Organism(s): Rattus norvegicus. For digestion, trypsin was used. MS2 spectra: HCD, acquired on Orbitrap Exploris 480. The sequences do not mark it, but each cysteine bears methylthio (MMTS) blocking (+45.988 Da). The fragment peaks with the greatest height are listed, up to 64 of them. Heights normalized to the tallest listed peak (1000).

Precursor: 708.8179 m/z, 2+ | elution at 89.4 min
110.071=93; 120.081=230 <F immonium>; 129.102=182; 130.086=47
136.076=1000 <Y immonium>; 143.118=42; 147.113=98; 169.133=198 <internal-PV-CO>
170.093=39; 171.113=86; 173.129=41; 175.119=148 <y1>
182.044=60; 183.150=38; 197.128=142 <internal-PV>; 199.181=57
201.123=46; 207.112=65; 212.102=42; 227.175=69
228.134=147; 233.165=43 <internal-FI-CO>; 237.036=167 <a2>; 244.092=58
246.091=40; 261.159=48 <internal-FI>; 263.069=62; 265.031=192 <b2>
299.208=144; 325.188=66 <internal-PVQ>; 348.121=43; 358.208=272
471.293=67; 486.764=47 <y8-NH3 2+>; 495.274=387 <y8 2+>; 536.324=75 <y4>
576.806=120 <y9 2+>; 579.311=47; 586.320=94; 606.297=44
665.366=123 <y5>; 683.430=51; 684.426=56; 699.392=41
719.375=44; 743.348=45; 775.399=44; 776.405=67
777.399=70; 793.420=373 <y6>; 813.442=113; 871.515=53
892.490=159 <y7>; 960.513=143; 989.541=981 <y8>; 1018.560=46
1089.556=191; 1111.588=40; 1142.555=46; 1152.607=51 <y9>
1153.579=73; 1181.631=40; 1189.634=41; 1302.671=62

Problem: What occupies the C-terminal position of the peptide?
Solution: It is arginine (R).

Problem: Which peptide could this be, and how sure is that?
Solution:
* DCYPVQETFIR (99%)
Likely co-fragmented peptide: LGGVEFNIDLPNK, charge 2, m/z 708.38; its peaks: 147.113 [y1]; 171.113 [b2]; 228.134 [b3]; 358.208 [y3]; 471.293 [y4]; 586.320 [y5]; 813.442 [y7]; 960.513 [y8]; 1089.556 [y9]; 1302.671 [y12]